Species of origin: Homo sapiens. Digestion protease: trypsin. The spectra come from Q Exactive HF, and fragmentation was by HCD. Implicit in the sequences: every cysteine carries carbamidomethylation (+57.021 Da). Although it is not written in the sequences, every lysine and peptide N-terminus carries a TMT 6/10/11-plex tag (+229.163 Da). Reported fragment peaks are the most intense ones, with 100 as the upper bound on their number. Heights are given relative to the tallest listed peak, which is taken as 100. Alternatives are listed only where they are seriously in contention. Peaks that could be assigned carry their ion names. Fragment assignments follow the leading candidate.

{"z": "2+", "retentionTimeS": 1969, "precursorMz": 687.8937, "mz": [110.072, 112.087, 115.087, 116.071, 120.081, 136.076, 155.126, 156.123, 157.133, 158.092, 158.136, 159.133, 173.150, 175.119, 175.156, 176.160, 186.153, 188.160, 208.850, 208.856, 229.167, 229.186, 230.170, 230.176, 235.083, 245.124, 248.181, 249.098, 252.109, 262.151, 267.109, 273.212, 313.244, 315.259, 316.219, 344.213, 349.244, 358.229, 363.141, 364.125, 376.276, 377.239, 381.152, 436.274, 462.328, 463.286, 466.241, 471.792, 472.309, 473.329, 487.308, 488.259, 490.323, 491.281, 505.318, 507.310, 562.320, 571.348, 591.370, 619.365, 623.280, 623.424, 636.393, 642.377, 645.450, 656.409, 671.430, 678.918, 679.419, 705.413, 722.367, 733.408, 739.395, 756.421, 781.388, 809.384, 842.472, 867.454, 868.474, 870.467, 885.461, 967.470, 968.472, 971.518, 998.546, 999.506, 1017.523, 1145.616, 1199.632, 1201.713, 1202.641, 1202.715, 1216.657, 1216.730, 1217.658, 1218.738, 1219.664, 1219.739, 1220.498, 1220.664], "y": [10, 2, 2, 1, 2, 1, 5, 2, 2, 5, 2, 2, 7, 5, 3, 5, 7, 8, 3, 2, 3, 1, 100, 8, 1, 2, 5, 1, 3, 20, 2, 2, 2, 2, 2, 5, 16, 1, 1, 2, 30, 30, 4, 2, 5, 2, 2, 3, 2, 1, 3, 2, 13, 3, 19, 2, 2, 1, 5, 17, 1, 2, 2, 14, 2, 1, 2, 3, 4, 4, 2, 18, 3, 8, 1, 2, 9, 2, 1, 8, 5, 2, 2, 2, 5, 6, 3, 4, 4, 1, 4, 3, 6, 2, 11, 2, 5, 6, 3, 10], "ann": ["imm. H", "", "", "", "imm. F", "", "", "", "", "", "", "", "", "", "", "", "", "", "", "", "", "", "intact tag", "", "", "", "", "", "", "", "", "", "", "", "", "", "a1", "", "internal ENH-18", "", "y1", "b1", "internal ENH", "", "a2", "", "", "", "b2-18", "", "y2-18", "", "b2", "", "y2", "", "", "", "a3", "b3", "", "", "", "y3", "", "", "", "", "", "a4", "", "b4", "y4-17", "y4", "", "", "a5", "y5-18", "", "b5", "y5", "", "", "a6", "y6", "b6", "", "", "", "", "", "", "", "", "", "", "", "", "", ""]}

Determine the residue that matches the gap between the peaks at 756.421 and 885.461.
The spacing of 129.040 matches glutamate (E), whose residue mass is 129.043.

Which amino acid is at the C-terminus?
Lysine (K).

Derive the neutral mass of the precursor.
1373.773 Da, calculated as (m/z − 1.00728) × 2.

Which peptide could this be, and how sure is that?
FLENHEK
P(correct): 0.99

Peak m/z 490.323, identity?
The signal at m/z 490.323 corresponds to b2, namely the first 2 residues (FL), charge 1+.

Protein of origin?
Pre-mRNA-processing factor 40 homolog A (PRPF40A, O75400), residues 470 to 476.